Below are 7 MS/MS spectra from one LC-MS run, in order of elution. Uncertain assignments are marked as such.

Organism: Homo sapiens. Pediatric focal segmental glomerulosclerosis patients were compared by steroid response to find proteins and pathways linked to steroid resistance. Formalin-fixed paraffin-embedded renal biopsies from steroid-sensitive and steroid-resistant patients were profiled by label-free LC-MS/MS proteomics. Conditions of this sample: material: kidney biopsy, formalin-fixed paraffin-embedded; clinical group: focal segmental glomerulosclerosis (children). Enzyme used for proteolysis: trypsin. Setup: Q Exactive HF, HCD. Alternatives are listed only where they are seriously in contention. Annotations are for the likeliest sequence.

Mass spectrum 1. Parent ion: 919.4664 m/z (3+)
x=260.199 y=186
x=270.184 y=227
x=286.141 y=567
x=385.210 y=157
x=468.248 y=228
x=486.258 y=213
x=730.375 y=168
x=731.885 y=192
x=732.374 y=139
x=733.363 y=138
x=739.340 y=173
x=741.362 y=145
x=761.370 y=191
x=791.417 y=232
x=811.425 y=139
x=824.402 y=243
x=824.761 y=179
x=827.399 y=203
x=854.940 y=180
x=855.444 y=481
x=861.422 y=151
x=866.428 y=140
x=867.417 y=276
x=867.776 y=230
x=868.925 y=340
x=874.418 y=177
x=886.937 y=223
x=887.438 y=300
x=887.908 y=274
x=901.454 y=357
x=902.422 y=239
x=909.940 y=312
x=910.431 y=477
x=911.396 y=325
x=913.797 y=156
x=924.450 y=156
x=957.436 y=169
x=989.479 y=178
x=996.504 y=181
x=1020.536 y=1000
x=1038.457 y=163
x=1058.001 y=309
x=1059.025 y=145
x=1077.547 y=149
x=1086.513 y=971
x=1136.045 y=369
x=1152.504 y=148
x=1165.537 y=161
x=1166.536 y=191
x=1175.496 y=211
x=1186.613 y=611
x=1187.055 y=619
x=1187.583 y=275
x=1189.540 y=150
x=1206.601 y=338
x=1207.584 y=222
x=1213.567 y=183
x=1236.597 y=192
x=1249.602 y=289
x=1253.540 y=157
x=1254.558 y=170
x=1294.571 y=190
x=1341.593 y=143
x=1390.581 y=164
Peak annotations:
m/z 260.199: y2+
m/z 1020.536: y10+
m/z 1206.601: y11+
m/z 731.885: y14++
m/z 989.479: y18++
m/z 1058.001: y19++
m/z 1086.513: y20++
m/z 1136.045: y21++
m/z 286.141: b3+
m/z 385.210: b4+
m/z 486.258: b5+
m/z 1165.537: b11+
m/z 1294.571: b12+
m/z 868.925: b16++
m/z 1213.567: b23++
m/z 468.248: b5-H2O+
m/z 913.797: prec-NH3+++
m/z 1166.536: b11+ 13C
ID: GVEVTVGHEQEEGGK(me)WPYAGTAEAIK
Assignment confidence: 35%
Next best: anything else (65%)
Neutral mass: 2755.377 Da

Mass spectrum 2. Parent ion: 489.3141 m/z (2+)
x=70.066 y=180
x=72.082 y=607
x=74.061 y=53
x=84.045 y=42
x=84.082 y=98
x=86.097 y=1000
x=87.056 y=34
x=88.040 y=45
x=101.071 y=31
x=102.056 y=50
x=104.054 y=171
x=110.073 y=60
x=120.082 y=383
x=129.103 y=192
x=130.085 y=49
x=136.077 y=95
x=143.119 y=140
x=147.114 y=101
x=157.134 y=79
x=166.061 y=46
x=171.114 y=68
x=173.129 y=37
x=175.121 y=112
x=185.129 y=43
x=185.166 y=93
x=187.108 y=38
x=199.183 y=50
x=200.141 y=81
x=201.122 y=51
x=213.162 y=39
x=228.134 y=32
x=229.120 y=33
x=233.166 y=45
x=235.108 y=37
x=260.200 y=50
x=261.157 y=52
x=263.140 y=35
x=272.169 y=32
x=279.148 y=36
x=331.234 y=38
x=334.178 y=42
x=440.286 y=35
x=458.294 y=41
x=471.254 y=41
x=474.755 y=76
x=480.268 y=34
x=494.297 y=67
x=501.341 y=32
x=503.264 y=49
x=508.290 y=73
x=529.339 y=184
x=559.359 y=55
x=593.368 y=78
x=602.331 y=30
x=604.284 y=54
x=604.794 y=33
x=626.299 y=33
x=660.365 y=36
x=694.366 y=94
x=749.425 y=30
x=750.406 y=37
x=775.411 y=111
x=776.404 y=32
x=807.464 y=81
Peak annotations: no assignments
ID: no peptide assigned
Neutral mass: 976.614 Da

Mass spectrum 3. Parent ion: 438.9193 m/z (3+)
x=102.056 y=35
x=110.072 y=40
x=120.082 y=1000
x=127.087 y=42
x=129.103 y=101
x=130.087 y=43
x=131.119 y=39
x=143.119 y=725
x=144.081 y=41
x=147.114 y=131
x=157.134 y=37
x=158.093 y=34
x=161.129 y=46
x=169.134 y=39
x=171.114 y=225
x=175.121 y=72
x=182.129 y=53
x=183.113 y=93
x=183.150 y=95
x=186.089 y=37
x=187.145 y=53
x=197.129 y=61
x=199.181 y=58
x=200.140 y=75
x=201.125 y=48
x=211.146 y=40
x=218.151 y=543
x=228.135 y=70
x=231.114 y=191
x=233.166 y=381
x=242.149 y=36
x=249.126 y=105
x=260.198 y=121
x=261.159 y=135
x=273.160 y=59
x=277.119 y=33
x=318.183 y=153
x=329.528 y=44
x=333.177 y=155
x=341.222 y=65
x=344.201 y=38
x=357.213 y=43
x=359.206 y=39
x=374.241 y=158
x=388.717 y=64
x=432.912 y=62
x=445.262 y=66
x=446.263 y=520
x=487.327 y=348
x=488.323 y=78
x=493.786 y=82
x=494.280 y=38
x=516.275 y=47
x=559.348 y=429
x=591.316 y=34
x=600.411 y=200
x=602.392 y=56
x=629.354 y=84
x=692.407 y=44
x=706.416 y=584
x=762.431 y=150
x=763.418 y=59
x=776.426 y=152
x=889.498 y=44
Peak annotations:
m/z 175.121: y1+
m/z 516.275: y3+
m/z 629.354: y4+
m/z 776.426: y5+
m/z 388.717: y5++
m/z 889.498: y6+
m/z 445.262: y6++
m/z 493.786: y7++
m/z 329.528: y7+++
m/z 228.135: b2+
m/z 158.093: y1-NH3+
m/z 200.140: a2+
m/z 432.912: prec-H2O+++
m/z 110.072: immonium H
m/z 120.082: immonium F
ID: QVTPLFIH(cam)FR
Assignment confidence: 75%
Next best: anything else (25%)
Neutral mass: 1313.736 Da

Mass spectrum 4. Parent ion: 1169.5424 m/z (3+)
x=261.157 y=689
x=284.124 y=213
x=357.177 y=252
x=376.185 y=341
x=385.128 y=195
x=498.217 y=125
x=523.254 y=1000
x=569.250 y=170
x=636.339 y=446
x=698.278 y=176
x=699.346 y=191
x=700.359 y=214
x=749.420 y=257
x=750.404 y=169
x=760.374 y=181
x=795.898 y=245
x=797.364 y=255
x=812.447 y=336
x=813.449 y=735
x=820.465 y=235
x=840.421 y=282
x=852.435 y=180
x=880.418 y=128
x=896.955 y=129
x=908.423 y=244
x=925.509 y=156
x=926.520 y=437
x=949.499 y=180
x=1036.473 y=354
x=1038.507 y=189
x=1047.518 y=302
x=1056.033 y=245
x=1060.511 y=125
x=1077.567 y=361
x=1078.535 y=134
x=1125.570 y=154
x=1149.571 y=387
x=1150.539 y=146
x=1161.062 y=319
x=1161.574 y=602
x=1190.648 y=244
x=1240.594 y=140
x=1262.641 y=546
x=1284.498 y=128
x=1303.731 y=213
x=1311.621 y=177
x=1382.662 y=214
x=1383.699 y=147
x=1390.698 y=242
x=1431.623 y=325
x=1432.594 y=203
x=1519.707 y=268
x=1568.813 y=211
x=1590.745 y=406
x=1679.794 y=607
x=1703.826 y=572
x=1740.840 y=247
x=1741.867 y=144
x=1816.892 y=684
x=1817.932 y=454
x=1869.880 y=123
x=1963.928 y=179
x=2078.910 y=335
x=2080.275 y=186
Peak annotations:
m/z 1125.570: y9+
m/z 1240.594: y10+
m/z 1311.621: y11+
m/z 1382.662: y12+
m/z 840.421: y15++
m/z 896.955: y16++
m/z 1038.507: y19++
m/z 385.128: b3+
m/z 498.217: b4+
m/z 569.250: b5+
m/z 797.364: b7+
m/z 1284.498: b11+
ID: SHC(cam)IAEVENDEM(ox)PADLPSLAADFVESK(me)DVC(cam)K
Assignment confidence: 20%
Next best: SHC(cam)IAEVENDEM(ox)PADLPSLAADFVE(me)SKDVC(cam)K (10%); SHC(cam)IAEVENDEM(ox)PADLPSLAADFVESKD(me)VC(cam)K (5%); anything else (65%)
The fragments leave the site open.
Neutral mass: 3505.605 Da

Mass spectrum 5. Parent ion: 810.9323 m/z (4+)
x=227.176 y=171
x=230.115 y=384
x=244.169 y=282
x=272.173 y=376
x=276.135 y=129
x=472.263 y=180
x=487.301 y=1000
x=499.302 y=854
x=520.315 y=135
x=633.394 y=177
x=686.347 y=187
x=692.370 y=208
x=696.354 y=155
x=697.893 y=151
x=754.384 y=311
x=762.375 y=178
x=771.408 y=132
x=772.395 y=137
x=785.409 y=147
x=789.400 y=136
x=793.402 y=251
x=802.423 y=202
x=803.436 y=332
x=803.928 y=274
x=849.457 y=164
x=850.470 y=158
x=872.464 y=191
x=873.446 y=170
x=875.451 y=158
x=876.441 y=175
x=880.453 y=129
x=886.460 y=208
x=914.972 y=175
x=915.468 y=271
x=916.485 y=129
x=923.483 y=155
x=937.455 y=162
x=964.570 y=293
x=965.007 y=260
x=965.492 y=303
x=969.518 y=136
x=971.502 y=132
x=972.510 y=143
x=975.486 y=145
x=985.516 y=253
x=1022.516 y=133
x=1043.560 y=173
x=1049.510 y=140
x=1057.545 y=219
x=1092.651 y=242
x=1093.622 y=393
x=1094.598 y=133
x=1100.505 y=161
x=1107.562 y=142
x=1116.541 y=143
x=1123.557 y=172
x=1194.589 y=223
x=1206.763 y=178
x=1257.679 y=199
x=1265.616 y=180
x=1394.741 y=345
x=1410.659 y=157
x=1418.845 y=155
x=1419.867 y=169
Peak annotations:
m/z 244.169: y2+
m/z 472.263: y4+
m/z 771.408: y7+
m/z 872.464: y8+
m/z 785.409: y15++
m/z 965.492: y19++
m/z 520.315: b4+
m/z 985.516: b9+
m/z 754.384: y7-NH3+
ID: K(me)YTLPPGVDPTQVSSSLSPEGTLTVEAPMPK
Assignment confidence: 30%
Next best: KYTLPPGVDPTQVSSSLSPEGTLTVE(me)APMPK (5%); anything else (65%)
The fragments leave the site open.
Neutral mass: 3239.700 Da

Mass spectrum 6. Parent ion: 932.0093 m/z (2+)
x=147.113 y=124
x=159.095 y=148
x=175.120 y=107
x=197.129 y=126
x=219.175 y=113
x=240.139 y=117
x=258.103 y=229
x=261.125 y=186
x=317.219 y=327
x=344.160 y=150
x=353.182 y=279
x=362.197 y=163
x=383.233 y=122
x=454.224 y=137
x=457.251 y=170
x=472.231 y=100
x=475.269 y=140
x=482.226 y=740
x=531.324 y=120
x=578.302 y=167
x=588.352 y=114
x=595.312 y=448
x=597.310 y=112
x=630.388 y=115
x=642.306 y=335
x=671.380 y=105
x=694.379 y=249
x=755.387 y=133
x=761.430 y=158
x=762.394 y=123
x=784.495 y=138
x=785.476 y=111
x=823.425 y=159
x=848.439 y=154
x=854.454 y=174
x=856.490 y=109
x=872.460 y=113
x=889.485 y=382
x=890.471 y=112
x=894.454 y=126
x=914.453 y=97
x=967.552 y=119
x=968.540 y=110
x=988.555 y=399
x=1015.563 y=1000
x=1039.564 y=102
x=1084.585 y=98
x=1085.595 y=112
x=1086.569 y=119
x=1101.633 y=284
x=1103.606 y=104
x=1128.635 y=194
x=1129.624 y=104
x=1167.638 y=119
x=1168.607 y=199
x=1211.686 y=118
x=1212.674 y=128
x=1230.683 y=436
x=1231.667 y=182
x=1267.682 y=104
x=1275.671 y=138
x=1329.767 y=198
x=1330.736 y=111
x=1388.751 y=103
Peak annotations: no assignments
ID: unknown
Neutral mass: 1862.004 Da

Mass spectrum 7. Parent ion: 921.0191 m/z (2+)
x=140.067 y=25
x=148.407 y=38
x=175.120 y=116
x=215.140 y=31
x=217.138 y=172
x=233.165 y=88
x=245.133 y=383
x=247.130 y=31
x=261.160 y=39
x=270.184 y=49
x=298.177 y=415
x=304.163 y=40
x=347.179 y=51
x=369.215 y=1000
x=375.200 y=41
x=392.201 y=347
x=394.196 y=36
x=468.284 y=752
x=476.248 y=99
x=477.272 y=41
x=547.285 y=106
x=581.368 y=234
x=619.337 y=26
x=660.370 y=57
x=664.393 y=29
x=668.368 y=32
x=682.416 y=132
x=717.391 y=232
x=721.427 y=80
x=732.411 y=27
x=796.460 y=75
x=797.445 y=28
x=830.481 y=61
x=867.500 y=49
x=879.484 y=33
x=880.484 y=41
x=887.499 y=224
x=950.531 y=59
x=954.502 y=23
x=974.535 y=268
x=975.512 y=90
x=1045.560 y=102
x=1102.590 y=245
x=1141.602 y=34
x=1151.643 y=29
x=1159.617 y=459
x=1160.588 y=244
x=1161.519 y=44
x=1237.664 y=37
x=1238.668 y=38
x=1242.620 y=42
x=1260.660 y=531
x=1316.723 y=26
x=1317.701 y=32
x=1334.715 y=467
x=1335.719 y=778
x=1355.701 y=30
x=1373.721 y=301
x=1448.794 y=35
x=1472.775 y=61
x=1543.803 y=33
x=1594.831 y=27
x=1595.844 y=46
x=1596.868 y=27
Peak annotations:
m/z 175.120: y1+
m/z 304.163: y2+
m/z 375.200: y3+
m/z 476.248: y4+
m/z 547.285: y5+
m/z 660.370: y6+
m/z 717.391: y7+
m/z 830.481: y8+
m/z 887.499: y9+
m/z 974.535: y10+
m/z 1045.560: y11+
m/z 1102.590: y12+
m/z 1159.617: y13+
m/z 1260.660: y14+
m/z 298.177: b3+
m/z 369.215: b4+
m/z 468.284: b5+
m/z 581.368: b6+
m/z 682.416: b7+
m/z 796.460: b9+
m/z 867.500: b10+
m/z 1141.602: y13-H2O+
m/z 721.427: b8-H2O+
m/z 270.184: a3+
m/z 215.140: internal IT
ID: (fo)-GLVAVITGGASGLGLATAER
Assignment confidence: 90%
Calculated mass: 1840.0054 Da
Mass error: +9.9 ppm
Neutral mass: 1840.024 Da